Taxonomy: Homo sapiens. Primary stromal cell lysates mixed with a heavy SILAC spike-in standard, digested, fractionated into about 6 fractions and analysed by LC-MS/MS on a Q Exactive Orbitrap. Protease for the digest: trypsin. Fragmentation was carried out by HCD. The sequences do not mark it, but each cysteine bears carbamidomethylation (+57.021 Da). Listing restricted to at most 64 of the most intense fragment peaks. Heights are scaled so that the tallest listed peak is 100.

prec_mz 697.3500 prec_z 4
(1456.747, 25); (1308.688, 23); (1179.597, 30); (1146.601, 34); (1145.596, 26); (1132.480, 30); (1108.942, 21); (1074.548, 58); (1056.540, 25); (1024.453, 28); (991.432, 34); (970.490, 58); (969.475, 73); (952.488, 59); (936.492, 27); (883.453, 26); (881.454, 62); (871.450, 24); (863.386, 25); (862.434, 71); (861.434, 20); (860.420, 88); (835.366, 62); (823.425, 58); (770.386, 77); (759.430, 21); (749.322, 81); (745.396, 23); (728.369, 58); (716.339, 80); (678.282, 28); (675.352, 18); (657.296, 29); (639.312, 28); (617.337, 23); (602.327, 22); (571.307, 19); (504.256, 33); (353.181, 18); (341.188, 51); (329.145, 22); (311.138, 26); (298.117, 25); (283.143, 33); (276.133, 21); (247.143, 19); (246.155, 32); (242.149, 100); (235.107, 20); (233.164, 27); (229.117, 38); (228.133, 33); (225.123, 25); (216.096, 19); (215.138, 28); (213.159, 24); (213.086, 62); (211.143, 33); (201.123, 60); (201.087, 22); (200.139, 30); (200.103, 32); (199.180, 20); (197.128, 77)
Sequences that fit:
1. KVCAAADM[+15.9949]QLQVFYATLDQIYHGK (90%)
Modifications: oxidation on M8
Elemental formula: C124H192N32O37S2
Calculated mass: 2785.3568 Da
Matched intensity: 25%
Backbone bonds with an ion: 11 of 23
Source protein: Mitochondrial intermediate peptidase (MIPEP, Q99797)
Position in protein: 566-589
Taxon: Homo sapiens
Order taken from the database: K1-D7, L10-V12, F13-Y14, T16-L17, H22-K24
Fragment ions:
y7+ 860.420
b7+ 716.339
y12++ 728.369
y9+ 1074.548
y3+ 341.188
y10+ M+1 1146.601
b9+ 991.432
b2-NH3+ 211.143
y4+ 504.256
y10+ 1145.596
y9-H2O+ 1056.540
b8+ 863.386
y6+ 745.396
y5+ 617.337
int AAAD 329.145